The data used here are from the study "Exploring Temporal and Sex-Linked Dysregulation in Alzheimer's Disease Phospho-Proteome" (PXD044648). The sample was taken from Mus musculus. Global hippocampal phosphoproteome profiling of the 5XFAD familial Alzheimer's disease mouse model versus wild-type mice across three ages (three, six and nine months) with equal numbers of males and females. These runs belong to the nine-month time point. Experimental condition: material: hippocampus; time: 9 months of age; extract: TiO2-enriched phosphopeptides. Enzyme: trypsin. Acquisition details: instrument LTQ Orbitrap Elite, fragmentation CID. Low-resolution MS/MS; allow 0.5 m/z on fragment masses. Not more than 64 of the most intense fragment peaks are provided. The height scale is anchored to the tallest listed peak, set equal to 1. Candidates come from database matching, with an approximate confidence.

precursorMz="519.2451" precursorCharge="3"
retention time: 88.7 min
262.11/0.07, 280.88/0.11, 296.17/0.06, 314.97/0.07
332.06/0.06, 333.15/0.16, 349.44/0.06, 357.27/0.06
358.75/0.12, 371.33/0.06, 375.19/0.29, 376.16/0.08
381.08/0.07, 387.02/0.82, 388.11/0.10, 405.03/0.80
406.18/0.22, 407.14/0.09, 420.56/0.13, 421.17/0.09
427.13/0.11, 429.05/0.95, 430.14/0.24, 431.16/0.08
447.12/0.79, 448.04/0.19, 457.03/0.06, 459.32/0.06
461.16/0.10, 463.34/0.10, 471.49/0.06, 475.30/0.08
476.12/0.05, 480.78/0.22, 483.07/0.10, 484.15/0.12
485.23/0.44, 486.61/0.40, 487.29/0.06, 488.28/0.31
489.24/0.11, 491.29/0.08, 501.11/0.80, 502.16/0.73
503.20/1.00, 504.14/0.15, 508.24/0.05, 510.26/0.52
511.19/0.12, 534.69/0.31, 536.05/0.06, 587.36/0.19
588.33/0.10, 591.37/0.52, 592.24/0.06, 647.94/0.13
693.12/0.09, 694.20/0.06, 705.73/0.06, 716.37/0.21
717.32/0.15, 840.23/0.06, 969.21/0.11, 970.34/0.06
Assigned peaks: 485.23 y8++; 587.36 b4+; 429.05 b6++ +RL; 486.61 b7++ +D; 705.73 b11++; 488.28 b3+ or y4+; 534.69 b8++ or y9++
Shortlist:
#1 Y[Phospho]DEVRLDPNVQK | 80%
#2 Y[Phospho]DEVLHMVRNAK picked at isotope +1 | 10%
More than one peptide fits the precursor and some of the fragments.
Precursor neutral mass: 1554.713 Da